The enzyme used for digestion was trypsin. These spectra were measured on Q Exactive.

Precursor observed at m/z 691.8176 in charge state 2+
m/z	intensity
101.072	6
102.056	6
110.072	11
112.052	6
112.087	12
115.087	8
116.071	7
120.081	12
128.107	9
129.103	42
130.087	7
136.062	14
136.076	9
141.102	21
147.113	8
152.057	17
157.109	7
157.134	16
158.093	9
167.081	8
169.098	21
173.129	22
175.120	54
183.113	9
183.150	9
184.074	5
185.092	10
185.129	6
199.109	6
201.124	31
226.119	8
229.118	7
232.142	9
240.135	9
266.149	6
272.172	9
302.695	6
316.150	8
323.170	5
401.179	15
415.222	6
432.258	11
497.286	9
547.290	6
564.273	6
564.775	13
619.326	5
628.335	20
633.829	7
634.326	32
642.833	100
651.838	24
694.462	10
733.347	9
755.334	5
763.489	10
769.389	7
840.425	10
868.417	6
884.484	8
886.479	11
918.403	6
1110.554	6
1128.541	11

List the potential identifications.
REDGS[Phospho]EVILER (confidence 99%)

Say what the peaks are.
102.056: imm. E
112.087: imm. R-17
157.109: y1-18
158.093: y1-17
175.120: y1
401.179: b3
564.775: y10-98^2+
642.833: parent-98^2+
755.334: b7-98
868.417: b8-98
884.484: y8-98
1110.554: b10-98
1128.541: y10-98

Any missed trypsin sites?
Uncut after R1; total 1.

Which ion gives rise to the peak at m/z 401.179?
You are looking at b3 at m/z 401.179, which corresponds to the first 3 residues (RED), charge 1+.

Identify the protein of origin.
DUF3824 domain-containing protein (NCU08957, Q7S799), residues 169 to 179.